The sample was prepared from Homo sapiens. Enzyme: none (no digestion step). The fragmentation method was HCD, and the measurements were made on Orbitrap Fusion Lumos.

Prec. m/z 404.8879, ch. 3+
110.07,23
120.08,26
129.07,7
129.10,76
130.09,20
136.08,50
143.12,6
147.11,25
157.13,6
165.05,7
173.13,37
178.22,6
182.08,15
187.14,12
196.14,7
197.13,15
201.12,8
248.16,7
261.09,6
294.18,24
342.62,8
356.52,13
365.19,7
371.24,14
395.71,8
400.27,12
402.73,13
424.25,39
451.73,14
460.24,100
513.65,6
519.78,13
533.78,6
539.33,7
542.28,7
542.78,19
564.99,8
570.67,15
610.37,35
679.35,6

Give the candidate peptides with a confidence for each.
RTIYNRDFK [0.99]

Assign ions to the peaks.
120.08 (immonium F); 129.10 (y_1-H2O); 130.09 (y_1-NH3); 136.08 (immonium Y); 147.11 (y_1); 294.18 (y_2); 371.24 (b_3); 402.73 (b_6(2+)); 451.73 (b_7-NH3(2+)); 460.24 (b_7(2+)); 519.78 (y_8-H2O(2+)); 533.78 (b_8(2+)); 679.35 (y_5)

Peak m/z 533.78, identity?
The ion observed at m/z 533.78 is b_8(2+). It represents the first 8 residues (RTIYNRDF), charge 2+.

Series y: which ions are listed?
y1, y2 and y5.

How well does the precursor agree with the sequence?
Theory gives m/z 404.8876; the error is then +0.6 ppm.